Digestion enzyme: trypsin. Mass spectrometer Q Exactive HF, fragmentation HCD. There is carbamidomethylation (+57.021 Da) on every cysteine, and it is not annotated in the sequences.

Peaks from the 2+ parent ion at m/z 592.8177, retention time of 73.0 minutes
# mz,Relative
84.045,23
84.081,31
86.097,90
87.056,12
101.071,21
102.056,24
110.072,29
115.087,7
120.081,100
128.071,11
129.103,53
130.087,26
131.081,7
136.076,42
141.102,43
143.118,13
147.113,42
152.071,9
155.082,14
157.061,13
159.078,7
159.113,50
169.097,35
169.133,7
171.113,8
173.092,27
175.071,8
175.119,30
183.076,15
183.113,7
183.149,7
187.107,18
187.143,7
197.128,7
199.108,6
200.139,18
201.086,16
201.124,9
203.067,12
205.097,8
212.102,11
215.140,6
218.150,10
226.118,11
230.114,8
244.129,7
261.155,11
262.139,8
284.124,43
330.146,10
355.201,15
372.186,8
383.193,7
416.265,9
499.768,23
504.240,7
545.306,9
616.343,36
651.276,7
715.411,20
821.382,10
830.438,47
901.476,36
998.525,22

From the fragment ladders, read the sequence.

The neutral mass is 1183.621 Da for the 2+ precursor at m/z 592.8177.

With water plus a proton (19.018) as the starting point, the y ladder from the C-terminus reads:
y1 175.119: +156.101 = R
y3 416.265: +241.146 = a mass that would fit L/I + Q
y4 545.306: +129.041 = E
y5 616.343: +71.037 = A
y6 715.411: +99.068 = V
y7 830.438: +115.027 = D
y8 901.476: +71.038 = A
y9 998.525: +97.049 = P
Gap from the last y ion to MH+: 186.10 = a mass that would fit S + V

b ladder as read from the N-terminus, with a proton (1.007) as the base:
b2 187.107: +186.100 = a mass that would fit S + V
b4 355.201: +168.094 = a mass that would fit A + P

The steps fix {186.100}PADVAE{241.146}R, where a mass stands for residues that they leave open.

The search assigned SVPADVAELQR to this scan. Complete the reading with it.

186.100: SV, 186.100 by calculation
241.146: LQ, 241.143 by calculation
Calculated mass 1183.620 Da; observed 1183.621 Da.

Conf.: very strong
Marked peaks: 86.097 is immonium L/I, 159.113 is a2, 830.438 is y7, 284.124 is internal-PAD, 901.476 is y8, 616.343 is y5, 169.097 is b2-H2O, 175.119 is y1, 102.056 is immonium E, 499.768 is y9^2, 84.045 is immonium E-H2O, 998.525 is y9, 101.071 is immonium Q, 715.411 is y6, 187.107 is b2, 355.201 is b4, 545.306 is y4, 416.265 is y3, 383.193 is internal-VPAD